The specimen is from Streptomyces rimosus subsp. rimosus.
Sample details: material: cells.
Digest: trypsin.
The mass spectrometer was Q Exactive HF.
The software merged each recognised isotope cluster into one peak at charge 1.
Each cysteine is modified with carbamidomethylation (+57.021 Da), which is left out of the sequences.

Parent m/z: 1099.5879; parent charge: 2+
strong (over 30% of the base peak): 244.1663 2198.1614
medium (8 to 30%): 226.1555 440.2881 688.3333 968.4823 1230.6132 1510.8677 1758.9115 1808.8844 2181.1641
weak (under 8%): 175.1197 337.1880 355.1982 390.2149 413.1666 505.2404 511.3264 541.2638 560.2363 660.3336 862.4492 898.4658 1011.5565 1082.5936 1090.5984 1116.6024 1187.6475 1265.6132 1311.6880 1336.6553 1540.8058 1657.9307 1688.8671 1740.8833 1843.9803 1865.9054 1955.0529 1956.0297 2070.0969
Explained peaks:
- 244.1663: y2 +PK
- 440.2881: y4 +PV
- 511.3264: y5 +A
- 1116.6024: y10
- 1187.6475: y11 +A
- 1510.8677: y14 +PLL
- 1657.9307: y15 +F
- 2070.0969: y19
- 226.1555: b2 +KP
- 355.1982: b3 +E
- 541.2638: b5 +GE
- 688.3333: b6 +F
- 898.4658: b8 +PL
- 1011.5565: b9 +L
- 1082.5936: b10 +A
- 1311.6880: b12 +TQ
- 1540.8058: b14 +TQ
- 1758.9115: b16 +FA
- 1955.0529: b18 +PV
- 1956.0297: y18-NH3
- 337.1880: b3-H2O
- 1740.8833: b16-H2O
- 660.3336: a6
- 1090.5984: prec-H2O++
- 413.1666: int PEGE
- 505.2404: int QTQF
- 560.2363: int PEGEF
Top hit: KPEGEFPLLATQTQFAPVPK
Estimated probability: 0.90
Molecular formula: C103H160N24O29
Error: -7.8 ppm
Share of listed intensity explained: 52%
Backbone bonds with an ion: 13 of 19
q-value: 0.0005
Observed mass: 2197.161 Da
Order taken from the database: G4-E5, P7-L8, T11-Q12, T13-Q14, P17-V18, P19-K20